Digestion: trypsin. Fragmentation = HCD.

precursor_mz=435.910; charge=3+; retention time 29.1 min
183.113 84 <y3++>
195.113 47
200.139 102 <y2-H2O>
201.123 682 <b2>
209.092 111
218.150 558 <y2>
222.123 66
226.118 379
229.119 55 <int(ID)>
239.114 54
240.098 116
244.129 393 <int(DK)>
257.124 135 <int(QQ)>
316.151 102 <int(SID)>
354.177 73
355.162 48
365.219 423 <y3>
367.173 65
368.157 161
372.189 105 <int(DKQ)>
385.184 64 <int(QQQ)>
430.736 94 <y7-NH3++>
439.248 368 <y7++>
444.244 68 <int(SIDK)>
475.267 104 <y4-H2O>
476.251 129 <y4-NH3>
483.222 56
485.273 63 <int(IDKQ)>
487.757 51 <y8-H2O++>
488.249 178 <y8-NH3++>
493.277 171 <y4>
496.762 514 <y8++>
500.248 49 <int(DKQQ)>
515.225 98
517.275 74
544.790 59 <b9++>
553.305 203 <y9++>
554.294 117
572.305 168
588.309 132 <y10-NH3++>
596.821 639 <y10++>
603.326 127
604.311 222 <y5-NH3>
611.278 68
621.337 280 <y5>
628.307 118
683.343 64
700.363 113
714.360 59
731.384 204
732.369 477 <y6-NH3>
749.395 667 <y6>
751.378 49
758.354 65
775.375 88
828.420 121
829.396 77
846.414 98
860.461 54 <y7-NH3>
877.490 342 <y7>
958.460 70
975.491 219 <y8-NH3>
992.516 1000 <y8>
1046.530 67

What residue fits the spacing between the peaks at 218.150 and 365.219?
A difference of 147.069 is observed; it matches phenylalanine (F), residue mass 147.068.

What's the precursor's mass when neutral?
It comes to 1304.708 Da, via (m/z − 1.00728) × 3.

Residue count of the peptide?
Residue count: 11.

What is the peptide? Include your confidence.
ISIDKQQQFAK
Reliability: firm